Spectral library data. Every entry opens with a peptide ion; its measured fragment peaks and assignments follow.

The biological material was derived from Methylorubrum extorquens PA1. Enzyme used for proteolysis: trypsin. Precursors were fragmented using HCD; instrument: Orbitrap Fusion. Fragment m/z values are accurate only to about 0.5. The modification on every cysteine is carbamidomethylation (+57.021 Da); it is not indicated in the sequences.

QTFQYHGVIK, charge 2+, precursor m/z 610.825
112.13 | 4%
120.18 | 11% (immonium F)
129.18 | 17% (y1-H2O+)
130.10 | 9%
140.03 | 4%
143.09 | 4%
147.23 | 11% (y1+)
169.00 | 4%
173.19 | 4%
184.04 | 4%
185.11 | 13%
213.28 | 4% (b2-NH3+)
221.14 | 6%
242.07 | 4%
257.80 | 4%
260.18 | 7% (y2+)
270.19 | 4%
341.05 | 5%
355.07 | 8%
356.09 | 5%
359.12 | 6%
395.39 | 5%
408.41 | 4%
414.15 | 7%
416.32 | 5% (y4+)
417.77 | 4%
422.97 | 30% (y7++)
424.07 | 4%
429.19 | 6%
448.82 | 4%
458.46 | 4%
460.03 | 6%
472.36 | 10%
480.44 | 4%
486.49 | 4%
487.82 | 4%
508.41 | 5%
517.84 | 5%
522.18 | 16%
529.61 | 5%
537.39 | 4%
547.27 | 5%
553.44 | 17% (y5+)
583.71 | 6%
584.75 | 6%
593.06 | 15%
593.79 | 7%
594.49 | 5%
602.08 | 100% (prec-H2O++)
602.89 | 18%
604.72 | 4%
704.28 | 4%
716.53 | 13% (y6+)
717.52 | 6% (y6+ M+1)
721.54 | 5%
757.69 | 3%
828.59 | 6%
844.30 | 8% (b7-H2O+ or y7+)
845.44 | 9% (b7-NH3+)
943.47 | 5% (b8-H2O+)
944.46 | 10% (b8-NH3+)
991.58 | 21% (y8+)
1056.67 | 5% (b9-H2O+)
1057.59 | 9% (b9-NH3+)
Confidence: 0.99

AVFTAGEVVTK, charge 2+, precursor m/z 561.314
120.21 | 81% (immonium F)
121.10 | 9%
129.21 | 10% (y1-H2O+)
143.13 | 98% (a2+)
147.22 | 5% (y1+)
171.05 | 46% (b2+)
173.06 | 8%
176.08 | 14%
221.22 | 49%
225.97 | 8%
231.27 | 15% (y2-NH3+)
248.20 | 18% (y2+)
249.11 | 34%
258.02 | 5%
273.20 | 17%
281.90 | 7%
302.09 | 8%
318.13 | 8% (b3+)
320.12 | 7%
329.24 | 5% (y3-H2O+)
347.27 | 16% (y3+)
356.57 | 6%
357.21 | 6%
374.39 | 6%
376.04 | 12%
381.91 | 7%
390.18 | 5%
394.01 | 12% (y8-H2O++)
401.32 | 11% (b4-H2O+)
405.86 | 7%
416.97 | 5%
419.17 | 8% (b4+)
420.35 | 6%
427.27 | 5%
428.29 | 7% (y4-H2O+)
440.14 | 5%
445.19 | 5%
446.40 | 13% (y4+)
456.36 | 5%
462.60 | 5%
467.30 | 35%
468.29 | 7%
472.34 | 4% (b5-H2O+)
473.29 | 4%
476.31 | 15% (y9++)
478.24 | 4%
530.05 | 5%
539.64 | 7%
552.33 | 11% (prec-H2O++)
588.26 | 6%
617.42 | 4%
622.62 | 7%
632.47 | 73% (y6+)
645.64 | 4%
650.66 | 5%
703.46 | 100% (y7+)
704.45 | 26% (y7+ M+1)
778.87 | 5%
804.59 | 53% (y8+)
805.61 | 8% (y8+ M+1)
814.59 | 12%
933.51 | 6% (y9-H2O+)
951.58 | 47% (y9+)
952.47 | 17% (y9+ M+1)
Confidence: 0.99

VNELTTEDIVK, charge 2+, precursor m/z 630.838
129.16 | 40% (y1-H2O+)
130.14 | 15%
136.26 | 24%
147.16 | 26% (y1+)
159.11 | 15%
185.28 | 25%
197.12 | 22% (b2-NH3+)
201.19 | 16%
214.23 | 35% (b2+)
226.15 | 33%
237.21 | 23%
244.13 | 41%
246.10 | 19% (y2+)
336.72 | 21%
343.04 | 61% (b3+)
359.44 | 26% (y3+)
397.23 | 13%
410.41 | 12%
411.17 | 44%
440.72 | 21%
456.66 | 20%
470.14 | 25%
471.36 | 27%
473.81 | 16%
474.44 | 20% (y4+)
498.95 | 12%
503.89 | 14%
524.93 | 12%
552.40 | 30%
555.66 | 15%
572.93 | 14%
575.20 | 13%
581.30 | 18%
592.24 | 13%
598.72 | 17%
602.45 | 12%
603.42 | 14% (y5+)
614.36 | 13%
617.16 | 16%
645.34 | 13%
664.47 | 14%
672.39 | 38%
690.37 | 15%
702.26 | 16%
705.00 | 25%
715.73 | 16%
743.02 | 15%
745.46 | 15%
749.60 | 13%
766.44 | 19%
783.45 | 13%
786.39 | 16%
790.36 | 23%
805.43 | 100% (y7+)
806.37 | 21% (y7+ M+1)
807.27 | 14%
842.40 | 12%
857.16 | 14%
868.59 | 42%
869.42 | 25%
918.58 | 26% (y8+)
925.48 | 14%
1047.64 | 49% (y9+)
1048.84 | 16%
Confidence: 0.99

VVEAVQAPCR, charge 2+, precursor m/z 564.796
112.11 | 15%
129.10 | 14%
130.17 | 6%
171.14 | 100% (a2+)
172.16 | 6%
175.13 | 13% (y1+)
183.15 | 6%
199.14 | 69% (b2+)
200.16 | 10%
201.10 | 11%
204.24 | 7%
219.14 | 7%
226.15 | 5%
228.09 | 6%
229.06 | 17%
254.18 | 11%
282.23 | 8%
299.16 | 6%
300.14 | 25% (a3+)
307.28 | 5%
318.04 | 13% (y2-NH3+)
328.05 | 34% (b3+)
351.17 | 9%
352.20 | 9%
371.28 | 13% (a4+)
399.20 | 46% (b4+)
400.15 | 7% (b4+ M+1)
410.18 | 5%
415.21 | 9% (y3-NH3+)
432.21 | 54% (y3+)
433.24 | 7% (y3+ M+1)
456.65 | 6%
460.49 | 6%
465.09 | 7%
470.32 | 7% (a5+)
481.31 | 9%
486.46 | 6%
490.47 | 5%
494.04 | 5%
498.38 | 8% (b5+)
503.22 | 54% (y4+)
504.20 | 12% (y4+ M+1)
515.67 | 5%
543.46 | 12%
555.50 | 11%
556.73 | 16%
558.27 | 7%
568.29 | 6%
581.31 | 5%
598.38 | 5% (a6+)
601.33 | 8%
613.46 | 14%
614.40 | 10%
631.35 | 96% (y5+)
632.24 | 16% (y5+ M+1)
729.72 | 5%
730.47 | 36% (y6+)
731.37 | 9% (y6+ M+1)
801.48 | 41% (y7+)
802.47 | 6% (y7+ M+1)
811.59 | 20%
913.45 | 6% (y8-NH3+)
930.52 | 64% (y8+)
931.49 | 19% (y8+ M+1)
Confidence: 0.99

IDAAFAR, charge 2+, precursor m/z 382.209
114.31 | 3%
115.30 | 4%
116.22 | 4%
120.24 | 14% (immonium F)
129.20 | 5%
130.20 | 4%
131.24 | 3%
136.16 | 3%
138.11 | 4%
141.08 | 3%
156.16 | 3%
157.11 | 12% (y1-H2O+)
157.97 | 7%
159.10 | 3%
173.09 | 10%
175.12 | 28% (y1+)
183.17 | 24%
186.15 | 6%
187.13 | 5%
191.22 | 3%
201.16 | 25% (a2+)
202.01 | 3%
211.04 | 5% (b2-H2O+)
219.08 | 9%
229.01 | 45% (b2+)
246.19 | 9% (y2+)
255.06 | 3%
257.29 | 4%
258.01 | 10%
275.30 | 3%
276.22 | 5%
279.84 | 3%
285.05 | 3%
286.07 | 5%
290.18 | 7%
300.12 | 10% (b3+)
302.11 | 3%
303.14 | 9%
304.11 | 4%
314.21 | 3%
319.13 | 3%
325.24 | 7%
330.12 | 4%
333.31 | 3%
345.88 | 3%
358.00 | 4%
360.24 | 3%
376.18 | 14% (y3-NH3+)
377.22 | 5%
393.30 | 21% (y3+)
394.29 | 4% (y3+ M+1)
403.39 | 3%
404.22 | 3%
416.24 | 9%
447.29 | 3% (y4-NH3+)
464.26 | 25% (y4+)
465.33 | 3% (y4+ M+1)
535.32 | 100% (y5+)
536.35 | 31% (y5+ M+1)
564.35 | 7%
632.41 | 6% (y6-H2O+)
633.48 | 6%
650.36 | 57% (y6+)
651.34 | 14% (y6+ M+1)
Confidence: 0.99